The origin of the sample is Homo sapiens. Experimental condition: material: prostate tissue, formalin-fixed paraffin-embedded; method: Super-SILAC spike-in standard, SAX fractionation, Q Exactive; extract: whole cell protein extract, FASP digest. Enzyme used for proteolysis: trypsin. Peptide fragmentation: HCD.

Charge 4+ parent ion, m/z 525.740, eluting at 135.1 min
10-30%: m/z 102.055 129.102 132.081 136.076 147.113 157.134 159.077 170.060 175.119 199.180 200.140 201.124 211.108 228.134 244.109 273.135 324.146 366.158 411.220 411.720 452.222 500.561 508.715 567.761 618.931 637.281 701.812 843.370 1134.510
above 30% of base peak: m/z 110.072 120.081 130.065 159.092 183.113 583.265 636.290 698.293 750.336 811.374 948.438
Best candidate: LNWGEPMHWHLDMYNR at M+1
Certainty: fairly confident
Modifications: none | Elemental formula: C95H131N27O24S2 | Calculated monoisotopic mass: 2097.9302 Da | Bonds covered: 12 of 15 | Protein's organism: Homo sapiens | Precursor neutral mass: 2098.931 Da (M+1 peak)
Peak assignments: 102.055 [imm(E)]; 110.072 [imm(H)]; 136.076 [imm(Y)]; 159.092 [imm(W)]; 175.119 [y1]; 200.140 [a2]; 211.108 [b2-NH3]; 228.134 [b2]; 244.109 [internal WG]; 324.146 [internal HW]; 366.158 [internal PMH]; 452.222 [y3]; 500.561 [y11³⁺]; 567.761 [y8²⁺]; 583.265 [y4]; 636.290 [y9²⁺]; 698.293 [y5]; 701.812 [y10²⁺]; 750.336 [y11²⁺]; 811.374 [y6]; 843.370 [y13²⁺]; 948.438 [y7]; 1134.510 [y8]